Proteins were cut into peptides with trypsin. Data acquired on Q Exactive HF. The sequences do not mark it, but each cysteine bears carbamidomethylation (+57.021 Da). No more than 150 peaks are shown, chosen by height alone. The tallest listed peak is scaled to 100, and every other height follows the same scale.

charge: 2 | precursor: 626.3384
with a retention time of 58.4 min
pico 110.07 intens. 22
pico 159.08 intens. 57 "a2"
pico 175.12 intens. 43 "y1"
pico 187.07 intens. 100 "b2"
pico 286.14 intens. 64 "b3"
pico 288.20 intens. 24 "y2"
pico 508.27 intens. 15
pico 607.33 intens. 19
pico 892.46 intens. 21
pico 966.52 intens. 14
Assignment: ADVAAGGPDLPLR
Assignment confidence: probable, 85%
Also possible: DAVVVRHDLLD (outside chance, 10%)
More than one peptide fits the precursor and some of the fragments.
Modified residues: none; Precursor mass error: +0.3 ppm; Explained intensity: 76%; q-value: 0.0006; Observed mass: 1250.662 Da